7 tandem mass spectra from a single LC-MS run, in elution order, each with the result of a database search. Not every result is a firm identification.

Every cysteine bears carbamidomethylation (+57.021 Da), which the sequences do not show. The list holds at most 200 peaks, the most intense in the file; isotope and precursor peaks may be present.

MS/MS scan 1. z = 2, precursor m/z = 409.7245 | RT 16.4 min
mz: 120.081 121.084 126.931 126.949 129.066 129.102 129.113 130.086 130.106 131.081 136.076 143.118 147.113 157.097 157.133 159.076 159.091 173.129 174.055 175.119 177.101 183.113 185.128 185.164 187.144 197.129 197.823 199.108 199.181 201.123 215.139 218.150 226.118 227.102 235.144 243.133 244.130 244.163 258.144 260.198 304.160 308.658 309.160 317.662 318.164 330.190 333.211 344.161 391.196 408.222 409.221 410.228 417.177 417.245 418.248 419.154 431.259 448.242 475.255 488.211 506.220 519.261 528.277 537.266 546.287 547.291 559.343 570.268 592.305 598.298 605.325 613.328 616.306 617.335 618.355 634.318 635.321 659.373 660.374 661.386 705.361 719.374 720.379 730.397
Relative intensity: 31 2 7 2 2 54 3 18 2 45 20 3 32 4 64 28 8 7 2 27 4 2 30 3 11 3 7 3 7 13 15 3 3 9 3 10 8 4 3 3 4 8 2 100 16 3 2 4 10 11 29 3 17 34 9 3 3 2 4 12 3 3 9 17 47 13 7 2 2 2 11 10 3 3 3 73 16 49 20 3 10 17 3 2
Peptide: SALEIER as its M+1 isotope (prob. 0.95)
Intensity explained: 29%
Bonds covered: 6 of 6
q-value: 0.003
Neutral mass: 817.434 Da (M+1 peak)
Ions assigned: R immonium at 129.11, a2 at 131.08, b2 at 159.08, y1 at 175.12, a3 at 244.16, y2 at 304.16, y5++ at 330.19, p++ at 409.22, y3 at 417.25, y3 isotope at 418.25, y4-H2O at 528.28, y4 at 546.29, y4 isotope at 547.29, y5 at 659.37, y5 isotope at 660.37, y6 at 730.40

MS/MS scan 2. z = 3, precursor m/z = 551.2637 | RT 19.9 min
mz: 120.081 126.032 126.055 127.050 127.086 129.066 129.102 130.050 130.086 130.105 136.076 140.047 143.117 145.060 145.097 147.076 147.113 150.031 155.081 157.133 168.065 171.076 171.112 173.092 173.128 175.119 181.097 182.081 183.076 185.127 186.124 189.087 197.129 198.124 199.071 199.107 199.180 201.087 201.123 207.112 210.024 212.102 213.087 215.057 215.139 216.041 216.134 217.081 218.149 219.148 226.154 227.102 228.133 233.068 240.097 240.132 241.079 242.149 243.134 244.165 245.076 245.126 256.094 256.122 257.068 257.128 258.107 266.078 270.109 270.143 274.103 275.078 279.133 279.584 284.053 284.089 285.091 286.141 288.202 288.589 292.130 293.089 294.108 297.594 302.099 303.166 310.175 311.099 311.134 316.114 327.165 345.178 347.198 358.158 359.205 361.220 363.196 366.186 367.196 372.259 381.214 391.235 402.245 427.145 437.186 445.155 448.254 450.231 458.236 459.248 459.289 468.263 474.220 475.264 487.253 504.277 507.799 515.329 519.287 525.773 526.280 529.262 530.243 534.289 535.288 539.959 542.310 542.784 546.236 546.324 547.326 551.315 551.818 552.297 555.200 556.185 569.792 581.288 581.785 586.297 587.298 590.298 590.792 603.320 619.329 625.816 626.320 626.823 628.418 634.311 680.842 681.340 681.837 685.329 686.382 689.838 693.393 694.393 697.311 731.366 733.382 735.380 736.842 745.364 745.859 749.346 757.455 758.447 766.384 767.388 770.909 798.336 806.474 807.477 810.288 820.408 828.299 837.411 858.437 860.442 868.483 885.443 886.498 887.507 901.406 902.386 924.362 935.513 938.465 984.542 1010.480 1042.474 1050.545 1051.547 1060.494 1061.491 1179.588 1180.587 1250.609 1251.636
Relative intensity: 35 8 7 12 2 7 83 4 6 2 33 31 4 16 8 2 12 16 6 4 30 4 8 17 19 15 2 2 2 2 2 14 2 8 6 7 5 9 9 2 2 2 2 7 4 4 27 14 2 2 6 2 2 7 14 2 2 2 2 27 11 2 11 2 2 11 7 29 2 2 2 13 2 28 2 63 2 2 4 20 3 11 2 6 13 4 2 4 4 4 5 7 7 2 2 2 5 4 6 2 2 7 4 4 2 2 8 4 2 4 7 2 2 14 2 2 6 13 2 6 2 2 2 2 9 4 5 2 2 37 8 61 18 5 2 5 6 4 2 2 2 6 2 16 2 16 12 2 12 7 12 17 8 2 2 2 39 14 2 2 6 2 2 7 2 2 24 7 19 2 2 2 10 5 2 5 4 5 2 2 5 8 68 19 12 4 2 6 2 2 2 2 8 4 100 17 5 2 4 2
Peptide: GSEQAEDELFSSKPK (prob. 0.99)
Intensity explained: 28%
Bonds covered: 13 of 14
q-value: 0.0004
Source protein: WASH complex subunit FAM21 (Fam21, A0A2B4SXV3)
Protein positions: 1084-1098
Neutral mass: 1650.769 Da
Ions assigned: F immonium at 120.08, b2-H2O at 127.05, y1-H2O at 129.10, y1-NH3 at 130.09, y1-H2O isotope at 130.11, b2 at 145.06, y1 at 147.11, y2-H2O at 226.15, y2 at 244.17, b3-H2O at 256.09, b3 at 274.10, SSK internal at 303.17, AED internal at 316.11, y6++ at 347.20, DEL internal at 358.16, y3 at 372.26, AEDE internal at 445.16, FSSK internal at 450.23, y4 at 459.29, y8++ at 468.26, y9++ at 525.77, y5 at 546.32, y5 isotope at 547.33, y10-H2O++ at 581.29, y10-H2O++ isotope at 581.79, y10++ at 590.30, y11++ at 625.82, y11++ isotope at 626.32, y11++ 2nd isotope at 626.82, y12-H2O++ at 680.84, y12-H2O++ isotope at 681.34, y12-H2O++ 2nd isotope at 681.84, y12++ at 689.84, y6 at 693.39, y6 isotope at 694.39, y13-H2O++ at 745.36, y13-H2O++ isotope at 745.86, y7 at 806.47, y7 isotope at 807.48, b8-H2O at 828.30, y8 at 935.51, y9 at 1050.55, y9 isotope at 1051.55, y10 at 1179.59, y10 isotope at 1180.59

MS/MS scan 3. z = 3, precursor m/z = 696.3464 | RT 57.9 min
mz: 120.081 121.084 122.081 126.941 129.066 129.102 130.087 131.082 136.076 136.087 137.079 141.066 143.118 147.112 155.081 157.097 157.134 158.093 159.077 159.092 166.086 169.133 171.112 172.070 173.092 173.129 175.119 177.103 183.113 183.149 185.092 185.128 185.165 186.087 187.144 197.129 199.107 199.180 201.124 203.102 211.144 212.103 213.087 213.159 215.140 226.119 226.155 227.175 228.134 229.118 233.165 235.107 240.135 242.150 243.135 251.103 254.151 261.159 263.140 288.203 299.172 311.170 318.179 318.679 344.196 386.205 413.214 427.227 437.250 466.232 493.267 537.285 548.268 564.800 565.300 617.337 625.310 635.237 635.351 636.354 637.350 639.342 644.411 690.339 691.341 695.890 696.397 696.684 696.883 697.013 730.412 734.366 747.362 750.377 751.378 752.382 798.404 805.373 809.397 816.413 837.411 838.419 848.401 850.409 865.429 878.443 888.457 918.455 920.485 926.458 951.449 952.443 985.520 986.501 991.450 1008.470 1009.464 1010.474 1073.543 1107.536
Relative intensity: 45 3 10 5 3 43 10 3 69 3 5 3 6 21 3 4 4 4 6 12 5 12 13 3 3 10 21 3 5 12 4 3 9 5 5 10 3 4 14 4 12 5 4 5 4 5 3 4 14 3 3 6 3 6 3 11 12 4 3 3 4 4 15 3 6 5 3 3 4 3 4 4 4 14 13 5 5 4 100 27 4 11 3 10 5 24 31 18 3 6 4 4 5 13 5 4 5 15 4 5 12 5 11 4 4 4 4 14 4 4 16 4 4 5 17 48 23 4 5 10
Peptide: ASINPVFSYVGNSDPTYVR as its M+1 isotope (prob. 0.99)
Intensity explained: 58%
Bonds covered: 11 of 18
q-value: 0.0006
Neutral mass: 2086.017 Da (M+1 peak)
Ions assigned: F immonium at 120.08, F immonium isotope at 121.08, VG-CO internal at 129.10, a2 at 131.08, Y immonium at 136.08, Y immonium isotope at 137.08, b2-H2O at 141.07, VG internal at 157.10, y1-NH3 at 158.09, b2 at 159.08, PV-CO internal at 169.13, PT-CO internal at 171.11, GN internal at 172.07, SI-CO internal at 173.13, y1 at 175.12, SI-H2O internal at 183.11, DP-CO internal at 185.09, PV internal at 197.13, PT internal at 199.11, SI internal at 201.12, NP internal at 212.10, DP internal at 213.09, IN internal at 228.13, FS internal at 235.11, SY internal at 251.10, b3-H2O at 254.15, YV internal at 263.14, NPV internal at 311.17, y5++ at 318.18, y5++ isotope at 318.68, PVF internal at 344.20, b4 at 386.21, y3 at 437.25, b5-NH3 at 466.23, y5-H2O at 617.34, y5 at 635.35, y5 isotope at 636.35, p-NH3+++ at 690.34, y6 at 750.38, y6 isotope at 751.38, y6 2nd isotope at 752.38, b8-H2O at 798.40, b8 at 816.41, y7 at 837.41, y7 isotope at 838.42, y8 at 951.45, y9-NH3 at 991.45, y9 at 1008.47, y10 at 1107.54

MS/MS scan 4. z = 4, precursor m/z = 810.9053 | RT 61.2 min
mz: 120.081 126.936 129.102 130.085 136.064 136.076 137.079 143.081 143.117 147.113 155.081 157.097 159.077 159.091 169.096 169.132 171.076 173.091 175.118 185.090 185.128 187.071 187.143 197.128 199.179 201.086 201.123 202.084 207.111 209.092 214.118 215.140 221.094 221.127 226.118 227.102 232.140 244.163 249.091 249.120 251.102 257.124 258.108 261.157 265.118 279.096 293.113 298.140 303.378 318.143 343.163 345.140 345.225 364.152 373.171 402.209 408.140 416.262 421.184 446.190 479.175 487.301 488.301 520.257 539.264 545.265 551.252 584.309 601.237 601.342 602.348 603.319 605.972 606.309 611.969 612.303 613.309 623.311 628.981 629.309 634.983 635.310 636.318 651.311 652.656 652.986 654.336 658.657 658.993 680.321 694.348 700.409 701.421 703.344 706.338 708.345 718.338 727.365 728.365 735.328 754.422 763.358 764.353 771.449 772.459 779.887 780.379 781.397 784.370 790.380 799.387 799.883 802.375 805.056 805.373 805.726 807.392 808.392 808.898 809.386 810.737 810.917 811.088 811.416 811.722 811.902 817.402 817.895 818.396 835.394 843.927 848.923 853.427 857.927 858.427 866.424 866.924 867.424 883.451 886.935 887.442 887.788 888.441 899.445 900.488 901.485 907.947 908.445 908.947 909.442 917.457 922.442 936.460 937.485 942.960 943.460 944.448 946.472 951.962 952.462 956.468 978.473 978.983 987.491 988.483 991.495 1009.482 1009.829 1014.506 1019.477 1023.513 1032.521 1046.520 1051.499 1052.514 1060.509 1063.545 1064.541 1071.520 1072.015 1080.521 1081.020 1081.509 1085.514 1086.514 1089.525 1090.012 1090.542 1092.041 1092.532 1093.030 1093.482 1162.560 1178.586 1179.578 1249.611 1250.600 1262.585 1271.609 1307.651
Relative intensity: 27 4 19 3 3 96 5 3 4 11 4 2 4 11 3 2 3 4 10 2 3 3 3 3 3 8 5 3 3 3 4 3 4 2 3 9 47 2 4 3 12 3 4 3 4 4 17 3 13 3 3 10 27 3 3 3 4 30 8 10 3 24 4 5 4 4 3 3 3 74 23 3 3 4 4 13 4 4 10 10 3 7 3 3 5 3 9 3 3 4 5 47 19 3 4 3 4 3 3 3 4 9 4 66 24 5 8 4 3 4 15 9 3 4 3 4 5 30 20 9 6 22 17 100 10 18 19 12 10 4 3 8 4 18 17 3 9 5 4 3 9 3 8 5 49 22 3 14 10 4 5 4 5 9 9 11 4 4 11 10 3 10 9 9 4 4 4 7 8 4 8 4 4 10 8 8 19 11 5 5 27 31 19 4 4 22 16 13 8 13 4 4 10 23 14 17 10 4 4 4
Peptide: AAAEAHHKAIGSVDSKGVTSAADYEAVNAALGR as its M+3 isotope (prob. 0.90)
Intensity explained: 40%
Bonds covered: 17 of 32
Neutral mass: 3239.592 Da (M+3 peak)
Ions assigned: GV-CO internal at 129.10, Y immonium at 136.08, Y immonium isotope at 137.08, b2 at 143.08, GV internal at 157.10, SA internal at 159.08, AE-CO internal at 173.09, y1 at 175.12, AI internal at 185.13, AD internal at 187.07, AE internal at 201.09, VT internal at 201.12, b3 at 214.12, y2 at 232.14, DY-CO internal at 251.10, NAA internal at 257.12, AAD internal at 258.11, YE-CO internal at 265.12, DY internal at 279.10, YE internal at 293.11, b4 at 343.16, SAAD internal at 345.14, y3 at 345.23, YEA internal at 364.15, DYE internal at 408.14, y4 at 416.26, ADYE internal at 479.18, y5 at 487.30, y5 isotope at 488.30, b6 at 551.25, y6-NH3 at 584.31, y6 at 601.34, y6 isotope at 602.35, y7 at 700.41, y8-NH3 at 754.42, y8 at 771.45, b8-NH3 at 799.39, b17-NH3++ at 807.39, y9-NH3 at 883.45, b9 at 887.44, b9 isotope at 888.44, y9 at 900.49, y9 isotope at 901.49, y31+++ at 1032.52, y10-NH3 at 1046.52, y10 at 1063.55, y10 isotope at 1064.54, y11 at 1178.59, y12 at 1249.61

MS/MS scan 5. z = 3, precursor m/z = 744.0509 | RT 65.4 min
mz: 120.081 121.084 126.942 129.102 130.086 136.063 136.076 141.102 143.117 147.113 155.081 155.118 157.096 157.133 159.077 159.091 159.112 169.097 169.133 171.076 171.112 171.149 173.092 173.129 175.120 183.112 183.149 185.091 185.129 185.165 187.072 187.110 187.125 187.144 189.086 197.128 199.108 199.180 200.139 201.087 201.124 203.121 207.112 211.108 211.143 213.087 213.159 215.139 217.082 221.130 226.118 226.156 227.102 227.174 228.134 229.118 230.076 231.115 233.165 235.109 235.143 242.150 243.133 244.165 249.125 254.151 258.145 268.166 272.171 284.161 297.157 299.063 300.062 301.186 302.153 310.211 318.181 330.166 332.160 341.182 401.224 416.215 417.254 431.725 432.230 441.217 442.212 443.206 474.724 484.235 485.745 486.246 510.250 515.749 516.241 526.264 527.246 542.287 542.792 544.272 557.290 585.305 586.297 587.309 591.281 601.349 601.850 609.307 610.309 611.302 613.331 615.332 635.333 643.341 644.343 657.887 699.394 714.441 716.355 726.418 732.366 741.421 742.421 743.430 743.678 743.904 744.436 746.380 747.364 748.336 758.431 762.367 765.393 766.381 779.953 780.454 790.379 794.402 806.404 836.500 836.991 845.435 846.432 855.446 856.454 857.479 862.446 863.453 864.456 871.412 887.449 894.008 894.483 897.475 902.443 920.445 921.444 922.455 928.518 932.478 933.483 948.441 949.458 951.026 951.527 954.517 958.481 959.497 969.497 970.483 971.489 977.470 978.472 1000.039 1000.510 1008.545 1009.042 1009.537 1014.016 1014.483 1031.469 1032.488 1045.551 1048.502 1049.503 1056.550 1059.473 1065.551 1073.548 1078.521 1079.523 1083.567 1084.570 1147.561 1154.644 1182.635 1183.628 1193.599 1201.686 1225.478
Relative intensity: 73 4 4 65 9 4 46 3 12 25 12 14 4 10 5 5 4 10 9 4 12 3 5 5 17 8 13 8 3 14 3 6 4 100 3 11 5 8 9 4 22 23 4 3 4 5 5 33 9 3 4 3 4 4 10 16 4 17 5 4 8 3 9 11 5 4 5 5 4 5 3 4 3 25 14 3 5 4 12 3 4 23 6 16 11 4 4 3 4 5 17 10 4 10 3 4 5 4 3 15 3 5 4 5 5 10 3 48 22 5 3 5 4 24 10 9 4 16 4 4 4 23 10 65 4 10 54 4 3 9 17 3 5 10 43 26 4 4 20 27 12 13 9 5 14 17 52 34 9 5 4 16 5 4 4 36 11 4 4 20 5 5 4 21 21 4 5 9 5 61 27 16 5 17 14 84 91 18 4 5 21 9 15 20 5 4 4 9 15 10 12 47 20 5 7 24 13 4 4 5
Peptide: VLRDELEDLVQNYVQN[+0.9840]GPK (prob. 0.99)
Intensity explained: 26%
Bonds covered: 14 of 18
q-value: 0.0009
Source protein: Alpha-adducin (Add1, A0A2B4SGI5)
Protein positions: 54-72
Neutral mass: 2229.131 Da
Ions assigned: y1-H2O at 129.10, y1-NH3 at 130.09, Y immonium at 136.08, y1 at 147.11, a2 at 185.17, b2 at 213.16, y2-H2O at 226.16, y2 at 244.17, y3-NH3 at 284.16, y3 at 301.19, y4 at 416.22, b8++ at 485.75, b8++ isotope at 486.25, y9-NH3++ at 516.24, y5-NH3 at 527.25, b9++ at 542.29, b9++ isotope at 542.79, y5 at 544.27, b5 at 613.33, y6 at 643.34, y6 isotope at 644.34, b6 at 726.42, b13++ at 794.40, y7 at 806.40, y8 at 920.45, y8 isotope at 921.44, y8 2nd isotope at 922.46, b8 at 970.48, b8 isotope at 971.49, y9-NH3 at 1031.47, y9 at 1048.50, y9 isotope at 1049.50, b9-H2O at 1065.55, b9 at 1083.57, b9 isotope at 1084.57, a10 at 1154.64, b10 at 1182.64, b10 isotope at 1183.63

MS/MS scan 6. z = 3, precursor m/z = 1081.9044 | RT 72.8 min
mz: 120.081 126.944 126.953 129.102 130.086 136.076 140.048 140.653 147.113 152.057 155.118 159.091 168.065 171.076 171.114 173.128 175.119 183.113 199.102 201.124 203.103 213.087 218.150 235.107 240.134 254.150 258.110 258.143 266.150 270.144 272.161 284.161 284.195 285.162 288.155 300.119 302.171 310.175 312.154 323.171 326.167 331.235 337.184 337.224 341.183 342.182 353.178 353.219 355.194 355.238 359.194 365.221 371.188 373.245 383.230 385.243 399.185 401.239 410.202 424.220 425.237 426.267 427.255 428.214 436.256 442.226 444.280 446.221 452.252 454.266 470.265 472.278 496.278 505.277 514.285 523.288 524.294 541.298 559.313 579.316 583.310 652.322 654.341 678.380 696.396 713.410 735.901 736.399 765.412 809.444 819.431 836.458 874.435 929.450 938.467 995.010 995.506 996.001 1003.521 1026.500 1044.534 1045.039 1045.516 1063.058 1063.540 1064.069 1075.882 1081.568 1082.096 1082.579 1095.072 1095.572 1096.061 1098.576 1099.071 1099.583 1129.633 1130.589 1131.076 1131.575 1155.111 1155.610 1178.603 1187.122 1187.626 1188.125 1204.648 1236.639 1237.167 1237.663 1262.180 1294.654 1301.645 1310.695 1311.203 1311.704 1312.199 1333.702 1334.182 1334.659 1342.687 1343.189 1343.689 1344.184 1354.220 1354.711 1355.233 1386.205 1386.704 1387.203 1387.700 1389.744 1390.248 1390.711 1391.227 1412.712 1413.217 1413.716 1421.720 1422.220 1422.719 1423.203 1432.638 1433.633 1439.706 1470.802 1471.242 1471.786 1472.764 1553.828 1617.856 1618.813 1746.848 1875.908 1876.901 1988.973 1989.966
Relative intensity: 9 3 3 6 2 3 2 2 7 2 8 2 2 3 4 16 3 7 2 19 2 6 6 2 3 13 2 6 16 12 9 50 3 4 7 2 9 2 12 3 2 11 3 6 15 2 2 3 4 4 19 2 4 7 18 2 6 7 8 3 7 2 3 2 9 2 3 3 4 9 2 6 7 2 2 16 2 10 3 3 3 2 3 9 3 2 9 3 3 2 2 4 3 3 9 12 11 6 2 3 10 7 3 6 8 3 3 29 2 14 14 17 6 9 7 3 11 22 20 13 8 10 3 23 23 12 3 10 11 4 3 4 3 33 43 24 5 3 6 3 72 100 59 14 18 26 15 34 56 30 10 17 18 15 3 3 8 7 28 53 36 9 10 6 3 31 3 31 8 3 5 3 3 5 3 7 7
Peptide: LSTVASPDVLATVLEEM[+15.9949]PPFPERESSILAK as its M+1 isotope (prob. 0.99)
Intensity explained: 74%
Bonds covered: 19 of 29
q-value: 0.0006
Neutral mass: 3242.691 Da (M+1 peak)
Ions assigned: F immonium at 120.08, y1-H2O at 129.10, y1-NH3 at 130.09, y1 at 147.11, VA internal at 171.11, a2 at 173.13, b2-H2O at 183.11, b2 at 201.12, PD internal at 213.09, y2 at 218.15, VAS-H2O internal at 240.13, TVA-H2O internal at 254.15, VAS internal at 258.14, STV-H2O internal at 270.14, TVA internal at 272.16, b3-H2O at 284.16, VLA internal at 284.20, b3-H2O isotope at 285.16, STV internal at 288.16, SPD internal at 300.12, b3 at 302.17, PDV internal at 312.15, y3 at 331.24, PPF internal at 342.18, STVA internal at 359.19, a4 at 373.25, b4-H2O at 383.23, VLAT internal at 385.24, SPDV internal at 399.19, b4 at 401.24, PDVL internal at 425.24, a5 at 444.28, b5-H2O at 454.27, b5 at 472.28, PDVLA internal at 496.28, b6-H2O at 541.30, b6 at 559.31, y12-H2O++ at 678.38, y13++ at 735.90, y13++ isotope at 736.40, y16-H2O++ at 929.45, y16++ at 938.47, y17++ at 995.01, y17++ isotope at 995.51, y17++ 2nd isotope at 996.00, y18++ at 1044.53, y18++ isotope at 1045.04, y19-CH4SO++ at 1063.06, p-NH3+++ at 1075.88, p+++ at 1081.57, y19++ at 1095.07, y19++ isotope at 1095.57, y20-CH4SO++ at 1098.58, y20-CH4SO++ isotope at 1099.07, y10 at 1129.63, y20++ at 1130.59, y21-NH3++ at 1178.60, y21++ at 1187.12, y21++ isotope at 1187.63, y21++ 2nd isotope at 1188.13, y22++ at 1236.64, y24-CH4SO++ at 1310.70, y24-CH4SO++ isotope at 1311.20, y24-CH4SO++ 2nd isotope at 1311.70, y24-CH4SO++ 3rd isotope at 1312.20, y24-H2O++ at 1333.70, y24-NH3++ at 1334.18, y24++ at 1342.69, y24++ isotope at 1343.19, y24++ 2nd isotope at 1343.69, y24++ 3rd isotope at 1344.18, y25-CH4SO++ at 1354.22, y25-CH4SO++ isotope at 1354.71, y25++ at 1386.21, y25++ isotope at 1386.70, y25++ 2nd isotope at 1387.20, y25++ 3rd isotope at 1387.70, y26-H2O++ at 1412.71, y26-NH3++ at 1413.22, y26-NH3++ isotope at 1413.72, y26++ at 1421.72, y26++ isotope at 1422.22, y26++ 2nd isotope at 1422.72, y13 at 1470.80, y27++ at 1471.24, y14-CH4SO at 1553.83, y14 at 1617.86, y15 at 1746.85, y16 at 1875.91, y16 isotope at 1876.90, y17 at 1988.97, y17 isotope at 1989.97

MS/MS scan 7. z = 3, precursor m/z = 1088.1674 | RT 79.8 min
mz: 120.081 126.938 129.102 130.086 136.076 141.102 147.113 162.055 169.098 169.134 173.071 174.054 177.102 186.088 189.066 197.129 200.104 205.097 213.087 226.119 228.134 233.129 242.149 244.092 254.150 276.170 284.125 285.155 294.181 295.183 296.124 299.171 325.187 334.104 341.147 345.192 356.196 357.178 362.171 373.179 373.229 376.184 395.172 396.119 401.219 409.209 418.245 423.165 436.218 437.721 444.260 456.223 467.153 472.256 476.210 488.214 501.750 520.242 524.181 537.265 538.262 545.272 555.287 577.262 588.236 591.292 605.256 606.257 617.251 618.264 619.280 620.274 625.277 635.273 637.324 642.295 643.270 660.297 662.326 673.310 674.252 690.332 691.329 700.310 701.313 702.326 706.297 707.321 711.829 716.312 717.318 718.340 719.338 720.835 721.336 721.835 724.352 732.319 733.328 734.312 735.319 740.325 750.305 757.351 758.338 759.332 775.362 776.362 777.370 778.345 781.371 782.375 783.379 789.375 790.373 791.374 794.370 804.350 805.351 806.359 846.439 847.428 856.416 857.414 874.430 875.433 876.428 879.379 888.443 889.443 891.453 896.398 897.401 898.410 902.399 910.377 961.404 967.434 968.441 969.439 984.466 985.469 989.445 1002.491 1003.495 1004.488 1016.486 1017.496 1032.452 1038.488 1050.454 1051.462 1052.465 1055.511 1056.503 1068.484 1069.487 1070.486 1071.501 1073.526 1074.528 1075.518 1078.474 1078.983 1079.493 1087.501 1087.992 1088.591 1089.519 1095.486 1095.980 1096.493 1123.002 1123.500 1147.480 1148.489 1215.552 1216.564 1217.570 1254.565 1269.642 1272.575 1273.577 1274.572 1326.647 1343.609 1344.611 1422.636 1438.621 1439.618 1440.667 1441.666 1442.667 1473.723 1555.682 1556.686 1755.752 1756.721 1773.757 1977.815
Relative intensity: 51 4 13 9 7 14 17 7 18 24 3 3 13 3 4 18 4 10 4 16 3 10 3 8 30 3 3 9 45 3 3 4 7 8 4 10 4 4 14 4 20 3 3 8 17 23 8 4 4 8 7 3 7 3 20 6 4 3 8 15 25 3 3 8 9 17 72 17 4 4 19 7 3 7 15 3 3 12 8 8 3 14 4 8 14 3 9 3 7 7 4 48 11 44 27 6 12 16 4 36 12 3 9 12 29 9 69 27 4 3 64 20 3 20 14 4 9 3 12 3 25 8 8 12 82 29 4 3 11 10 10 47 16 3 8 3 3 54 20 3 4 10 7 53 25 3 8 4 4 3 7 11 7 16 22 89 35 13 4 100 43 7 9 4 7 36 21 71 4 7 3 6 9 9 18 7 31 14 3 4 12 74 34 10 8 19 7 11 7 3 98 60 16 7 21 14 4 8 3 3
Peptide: AFENELSVQAPVGFW[+31.9898]DPAGFTADGSVEDFK (prob. 0.75)
Neutral mass: 3261.480 Da
Ions assigned: F immonium at 120.08, y1-H2O at 129.10, y1-NH3 at 130.09, y1 at 147.11, PAG internal at 226.12, ADG internal at 244.09, PVG internal at 254.15, y2-H2O at 276.17, DPA internal at 284.13, y2 at 294.18, y2 isotope at 295.18, VQA internal at 299.17, APVG internal at 325.19, DPAG internal at 341.15, NEL internal at 357.18, PVGF internal at 401.22, y3 at 409.21, GFW[+31.9898] internal at 423.17, y4-H2O at 520.24, PAGFTA internal at 545.27, y5 at 637.32, y6-NH3 at 707.32, y14-H2O++ at 711.83, y14++ at 720.84, y14++ isotope at 721.34, y14++ 2nd isotope at 721.84, y6 at 724.35, PVGFW[+31.9898]D internal at 734.31, PVGFW[+31.9898]D internal isotope at 735.32, y15++ at 778.35, y7 at 781.37, y7 isotope at 782.38, y7 2nd isotope at 783.38, y8-NH3 at 879.38, y8 at 896.40, y8 isotope at 897.40, y8 2nd isotope at 898.41, y9 at 967.43, y9 isotope at 968.44, y9 2nd isotope at 969.44, y10-NH3 at 1051.46, y10-NH3 isotope at 1052.47, y10 at 1068.48, y10 isotope at 1069.49, y10 2nd isotope at 1070.49, y20-H2O++ at 1078.47, y20-H2O++ isotope at 1078.98, y20-H2O++ 2nd isotope at 1079.49, y21++ at 1123.00, y21++ isotope at 1123.50, y11 at 1215.55, y11 isotope at 1216.56, y11 2nd isotope at 1217.57, y12-H2O at 1254.57, y12 at 1272.58, y12 isotope at 1273.58, y12 2nd isotope at 1274.57, y13 at 1343.61, y13 isotope at 1344.61, y14-H2O at 1422.64, y14 at 1440.67, y14 isotope at 1441.67, y14 2nd isotope at 1442.67, y15 at 1555.68, y15 isotope at 1556.69, y16-H2O at 1755.75, y16-NH3 at 1756.72, y16 at 1773.76

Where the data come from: Digestion: trypsin. Tandem mass spectra were obtained by HCD.